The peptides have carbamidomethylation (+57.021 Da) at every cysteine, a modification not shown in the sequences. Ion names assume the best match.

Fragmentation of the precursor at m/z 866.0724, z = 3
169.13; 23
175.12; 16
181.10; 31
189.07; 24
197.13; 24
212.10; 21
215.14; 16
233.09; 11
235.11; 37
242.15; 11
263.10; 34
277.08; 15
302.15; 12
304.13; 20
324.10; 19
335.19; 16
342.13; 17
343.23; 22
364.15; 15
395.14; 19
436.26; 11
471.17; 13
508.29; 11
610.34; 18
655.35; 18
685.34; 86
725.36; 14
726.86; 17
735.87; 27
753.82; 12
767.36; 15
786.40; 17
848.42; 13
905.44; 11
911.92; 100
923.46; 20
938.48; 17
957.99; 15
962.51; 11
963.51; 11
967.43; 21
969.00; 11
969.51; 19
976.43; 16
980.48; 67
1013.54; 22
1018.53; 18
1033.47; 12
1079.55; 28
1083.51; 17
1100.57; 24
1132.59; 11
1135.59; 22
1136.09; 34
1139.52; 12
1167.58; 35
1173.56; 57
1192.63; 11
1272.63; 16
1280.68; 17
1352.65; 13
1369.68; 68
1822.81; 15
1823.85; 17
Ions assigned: 175.12 [y1], 277.08 [b2], 342.13 [b3-CH4SO], 471.17 [b4-CH4SO], 610.34 [y5], 725.36 [y6], 938.48 [y8], 957.99 [y16++], 1167.58 [y10], 1280.68 [y11]
Proposed peptide: M[Oxidation]EEEFPNFYLITQNVDGLHQR
Certainty: 90%
Chemical formula: C115H170N30O37S | Monoisotopic mass: 2595.2064 Da | Mass error: -4.2 ppm | Share of listed intensity explained: 12% | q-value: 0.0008 | Neutral mass: 2595.195 Da | Residues whose order the peaks leave open: M1-E2, E3-F5, P6-L10, T12-Q13, N14-V15, G17-Q20

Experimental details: The biological source of the sample is Aquifex aeolicus. Recorded for this sample: strain: VF5; material: cells; medium: SME mineral medium with thiosulfate under H2/CO2; time: late exponential phase; extract: total protein extract (5% SDS), S-Trap digestion. Proteolysis was carried out with trypsin. Fragmentation by HCD; spectra measured on Q Exactive.